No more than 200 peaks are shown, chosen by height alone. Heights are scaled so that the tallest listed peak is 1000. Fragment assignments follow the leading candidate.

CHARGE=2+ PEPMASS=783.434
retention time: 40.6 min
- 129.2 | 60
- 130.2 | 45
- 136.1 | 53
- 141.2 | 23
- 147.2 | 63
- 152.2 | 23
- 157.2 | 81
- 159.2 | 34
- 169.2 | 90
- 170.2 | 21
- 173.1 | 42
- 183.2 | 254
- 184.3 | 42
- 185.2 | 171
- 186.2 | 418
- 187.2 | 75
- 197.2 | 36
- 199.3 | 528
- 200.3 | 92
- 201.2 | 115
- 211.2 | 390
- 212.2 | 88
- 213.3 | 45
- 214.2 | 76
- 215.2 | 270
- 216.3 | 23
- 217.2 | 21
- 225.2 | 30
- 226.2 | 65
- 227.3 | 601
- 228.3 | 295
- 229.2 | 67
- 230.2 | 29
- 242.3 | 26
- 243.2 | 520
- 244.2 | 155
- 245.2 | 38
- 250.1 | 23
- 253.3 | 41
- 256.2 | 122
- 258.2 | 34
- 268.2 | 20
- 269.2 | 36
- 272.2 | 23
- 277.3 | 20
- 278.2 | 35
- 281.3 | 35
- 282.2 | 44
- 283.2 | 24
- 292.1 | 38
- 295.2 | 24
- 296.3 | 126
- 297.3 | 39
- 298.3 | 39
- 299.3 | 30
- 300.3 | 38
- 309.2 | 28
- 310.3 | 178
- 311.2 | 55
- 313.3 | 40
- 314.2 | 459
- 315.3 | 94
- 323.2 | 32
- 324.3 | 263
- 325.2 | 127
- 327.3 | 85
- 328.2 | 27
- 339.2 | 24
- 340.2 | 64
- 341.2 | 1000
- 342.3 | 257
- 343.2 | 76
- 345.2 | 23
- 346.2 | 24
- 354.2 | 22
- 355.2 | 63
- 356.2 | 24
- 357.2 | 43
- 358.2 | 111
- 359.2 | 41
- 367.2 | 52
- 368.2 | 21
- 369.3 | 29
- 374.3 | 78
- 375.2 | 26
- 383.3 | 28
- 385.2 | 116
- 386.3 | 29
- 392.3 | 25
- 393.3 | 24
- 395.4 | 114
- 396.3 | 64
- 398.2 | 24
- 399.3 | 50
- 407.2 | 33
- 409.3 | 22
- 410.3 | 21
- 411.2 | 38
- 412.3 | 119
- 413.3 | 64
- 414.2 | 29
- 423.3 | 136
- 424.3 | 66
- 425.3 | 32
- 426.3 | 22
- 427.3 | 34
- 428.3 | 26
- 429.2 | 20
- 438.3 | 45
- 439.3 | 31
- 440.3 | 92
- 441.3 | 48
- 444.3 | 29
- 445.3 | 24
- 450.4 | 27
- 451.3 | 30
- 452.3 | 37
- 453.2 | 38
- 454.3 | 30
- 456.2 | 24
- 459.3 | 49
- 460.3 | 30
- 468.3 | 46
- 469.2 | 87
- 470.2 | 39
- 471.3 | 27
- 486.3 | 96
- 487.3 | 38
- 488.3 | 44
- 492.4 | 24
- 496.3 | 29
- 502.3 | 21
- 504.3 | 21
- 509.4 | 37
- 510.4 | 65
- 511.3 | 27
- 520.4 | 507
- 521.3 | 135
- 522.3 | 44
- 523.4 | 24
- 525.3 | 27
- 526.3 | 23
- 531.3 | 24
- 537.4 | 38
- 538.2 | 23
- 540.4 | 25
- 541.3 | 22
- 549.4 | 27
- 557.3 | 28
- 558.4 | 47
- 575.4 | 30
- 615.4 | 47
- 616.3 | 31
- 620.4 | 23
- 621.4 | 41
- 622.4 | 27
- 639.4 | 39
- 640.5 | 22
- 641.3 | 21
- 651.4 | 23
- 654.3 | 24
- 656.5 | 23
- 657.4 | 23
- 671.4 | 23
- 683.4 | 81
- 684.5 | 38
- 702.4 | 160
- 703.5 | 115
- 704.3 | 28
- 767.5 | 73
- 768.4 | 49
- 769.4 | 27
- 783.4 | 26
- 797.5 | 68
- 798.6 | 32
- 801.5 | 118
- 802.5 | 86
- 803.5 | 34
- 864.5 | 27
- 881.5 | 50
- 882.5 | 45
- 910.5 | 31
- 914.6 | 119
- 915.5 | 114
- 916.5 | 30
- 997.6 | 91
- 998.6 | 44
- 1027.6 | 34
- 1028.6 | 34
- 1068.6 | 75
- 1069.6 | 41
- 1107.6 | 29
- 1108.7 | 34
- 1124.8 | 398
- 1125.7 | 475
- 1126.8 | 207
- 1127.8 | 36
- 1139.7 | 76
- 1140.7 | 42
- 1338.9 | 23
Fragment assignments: y1-H2O = 129.2, immonium Y = 136.1, y1 = 147.2, a2 = 215.2, b2-H2O = 225.2, b2 = 243.2, b3-H2O = 296.3, y2 = 310.3, b3 = 314.2, a4 = 399.3, b4-H2O = 409.3, y3 = 423.3, b4 = 427.3, y4 = 520.4, y4 isotope = 521.3, b7 = 656.5, y5 = 683.4, y5 isotope = 684.5, y6 = 797.5, y6 isotope = 798.6, y7 = 910.5, y8 = 997.6, y8 isotope = 998.6, y9 = 1068.6, y9 isotope = 1069.6, b11-H2O = 1125.7, b11-H2O isotope = 1126.8, y10 = 1139.7, y10 isotope = 1140.7
Likeliest peptide: IEALAASINYPLYK
Conf.: very strong, 99%
PTMs: none
Explained intensity: 25%
Bonds covered: 12 of 13
Source protein: CAAX prenyl protease (551466, A0A7M7RAH5)
Protein positions: 231-244
Species: Apis mellifera
Neutral mass: 1564.853 Da

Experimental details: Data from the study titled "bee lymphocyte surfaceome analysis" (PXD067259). The sample derives from Apis mellifera. The study maps the cell surface proteome (surfaceome) of honey bee hemocytes to catalogue proteins that mediate immune cell interactions. Hemocytes were shaved with trypsin to release surface peptides, which were analysed by shotgun proteomics alongside transcriptomics. The sample: material: hemocytes; extract: cell-surface tryptic shaving peptides. Digested with trypsin. Fragmentation: HCD; instrument: Orbitrap Exploris 240. Fragment tolerance: 0.5 m/z.